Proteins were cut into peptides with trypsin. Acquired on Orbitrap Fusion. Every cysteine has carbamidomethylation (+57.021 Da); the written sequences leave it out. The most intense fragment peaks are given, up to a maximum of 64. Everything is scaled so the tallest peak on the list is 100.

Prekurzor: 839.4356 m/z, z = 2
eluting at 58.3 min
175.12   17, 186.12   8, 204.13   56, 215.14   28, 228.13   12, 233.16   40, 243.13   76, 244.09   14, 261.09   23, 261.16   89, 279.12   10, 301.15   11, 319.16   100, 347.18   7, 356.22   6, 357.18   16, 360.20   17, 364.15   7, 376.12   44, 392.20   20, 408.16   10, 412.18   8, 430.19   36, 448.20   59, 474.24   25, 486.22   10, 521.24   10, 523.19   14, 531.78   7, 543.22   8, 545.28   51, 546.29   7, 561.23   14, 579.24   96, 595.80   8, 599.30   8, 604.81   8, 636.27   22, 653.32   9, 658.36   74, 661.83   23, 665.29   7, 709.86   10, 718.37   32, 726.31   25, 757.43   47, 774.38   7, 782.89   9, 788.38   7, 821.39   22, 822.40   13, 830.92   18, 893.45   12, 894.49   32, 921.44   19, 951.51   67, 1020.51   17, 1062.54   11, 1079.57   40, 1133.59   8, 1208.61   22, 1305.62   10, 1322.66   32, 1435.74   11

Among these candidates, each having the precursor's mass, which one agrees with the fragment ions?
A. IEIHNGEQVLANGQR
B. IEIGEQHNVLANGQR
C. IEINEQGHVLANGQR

IEINEQGHVLANGQR, choice C. Matching b and y ions: 16 for A, 16 for B and 22 for C.

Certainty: 99%
Labelled peaks:
  175.12 y1
  215.14 a2
  228.13 int. IN
  243.13 b2
  244.09 int. NE
  356.22 b3
  357.18 int. EIN
  360.20 y3
  474.24 y4
  486.22 int. EINE
  531.78 y10-NH3++
  545.28 y5
  595.80 y11-H2O++
  599.30 b5
  604.81 y11++
  653.32 y12-NH3++
  658.36 y6
  661.83 y12++
  709.86 y13-NH3++
  718.37 y13++
  757.43 y7
  774.38 y14-NH3++
  782.89 y14++
  830.92 parent-NH3++
  893.45 a8
  894.49 y8
  921.44 b8
  951.51 y9
  1020.51 b9
  1062.54 y10-NH3
  1079.57 y10
  1133.59 b10
  1208.61 y11
  1305.62 y12-NH3
  1322.66 y12
  1435.74 y13